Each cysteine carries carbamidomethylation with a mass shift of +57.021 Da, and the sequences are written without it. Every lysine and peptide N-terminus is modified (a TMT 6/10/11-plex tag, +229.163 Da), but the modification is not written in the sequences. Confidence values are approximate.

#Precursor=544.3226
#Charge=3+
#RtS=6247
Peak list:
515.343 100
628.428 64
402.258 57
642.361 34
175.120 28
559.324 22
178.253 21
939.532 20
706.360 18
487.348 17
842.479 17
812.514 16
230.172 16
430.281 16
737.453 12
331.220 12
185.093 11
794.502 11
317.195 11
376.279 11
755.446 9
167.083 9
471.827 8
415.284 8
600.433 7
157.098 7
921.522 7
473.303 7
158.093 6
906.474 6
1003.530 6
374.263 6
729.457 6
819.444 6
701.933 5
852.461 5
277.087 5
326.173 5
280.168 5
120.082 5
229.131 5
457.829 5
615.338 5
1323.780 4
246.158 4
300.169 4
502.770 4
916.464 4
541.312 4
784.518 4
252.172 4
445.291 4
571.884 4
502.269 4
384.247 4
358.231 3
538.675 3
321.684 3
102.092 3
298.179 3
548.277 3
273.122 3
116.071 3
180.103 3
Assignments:
y1	175.120
y2	246.158
y3	317.195
y4	430.281
y5	559.324
y5^2	280.168
y6	706.360
y7	819.444
y8	906.474
y9	1003.530
y9^2	502.269
b1	331.220
b2	402.258
b3	515.343
b4	628.428
b6	812.514
y1-NH3	158.093
y2-NH3	229.131
y3-NH3	300.169
y5-H2O	541.312
y7-CH4SO	755.446
y8-CH4SO	842.479
y9-CH4SO	939.532
y12-NH3^2	642.361
b2-H2O	384.247
b6-H2O	794.502
a2	374.263
a3	487.348
a4	600.433
a6	784.518
internal-PS-CO	157.098
internal-PS-H2O	167.083
internal-PS	185.093
internal-M[+15.9949]E	277.087
internal-LPS	298.179
cleaved tag	230.172
y9^2 isotope	502.770
Sequence: TALLPSIM[+15.9949]EIAAR, probability 99%
Modifications: oxidation on M8
Intensity explained: 79%
Bonds covered: 12 of 12
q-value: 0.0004
Protein match: Phenylalanine--tRNA ligase beta subunit (pheT, B8G0L9)
Location: 552-564
Neutral mass: 1629.946 Da
Order not fixed by the main ion series: none

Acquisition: Organism of origin: Desulfitobacterium hafniense DCB-2. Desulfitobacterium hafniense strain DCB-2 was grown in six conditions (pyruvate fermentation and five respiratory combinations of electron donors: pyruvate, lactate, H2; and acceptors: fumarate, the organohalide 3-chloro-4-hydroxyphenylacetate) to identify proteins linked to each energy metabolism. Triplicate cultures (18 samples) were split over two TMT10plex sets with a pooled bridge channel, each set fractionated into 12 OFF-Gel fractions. Enzyme used for proteolysis: trypsin. Instrument: Orbitrap Fusion Lumos; fragmentation: HCD.